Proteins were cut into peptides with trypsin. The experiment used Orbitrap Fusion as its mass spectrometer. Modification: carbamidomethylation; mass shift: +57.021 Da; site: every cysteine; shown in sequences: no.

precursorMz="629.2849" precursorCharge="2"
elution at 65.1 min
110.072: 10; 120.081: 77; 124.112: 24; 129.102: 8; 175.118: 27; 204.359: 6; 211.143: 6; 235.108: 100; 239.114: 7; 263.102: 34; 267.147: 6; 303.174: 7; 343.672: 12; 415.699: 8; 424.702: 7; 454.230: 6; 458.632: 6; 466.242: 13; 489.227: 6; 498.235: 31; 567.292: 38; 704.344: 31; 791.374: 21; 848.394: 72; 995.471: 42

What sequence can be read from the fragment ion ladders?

Precursor neutral mass is 1256.555 Da (m/z 629.2849, charge state 2+).

y series, reading in from the C-terminus, initial value water plus a proton (19.018):
y1 175.118: +156.100 = R
y2 303.174: +128.056 = Q
y3 466.242: +163.068 = Y
y4 567.292: +101.050 = T
y5 704.344: +137.052 = H
y6 791.374: +87.030 = S
y7 848.394: +57.020 = G
y8 995.471: +147.077 = F
From the last y ion to the whole peptide (MH+): 262.09 = maybe D + F, or M + M; order not shown

What the steps support is [262.09]FGSHTYQR; they leave the rest open.

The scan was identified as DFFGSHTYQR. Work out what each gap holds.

DF weighs 262.095, for the gap of 262.09.
Peptide mass: 1256.557 Da (calculated).

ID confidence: 0.99
Interpreted peaks:
mz,ion
110.072,imm(H)
120.081,imm(F)
175.118,y1
235.108,a2
239.114,HT internal
263.102,b2
303.174,y2
343.672,y5-H2O 2+
415.699,y7-H2O 2+
424.702,y7 2+
466.242,y3
489.227,y8-H2O 2+
498.235,y8 2+
567.292,y4
704.344,y5
791.374,y6
848.394,y7
995.471,y8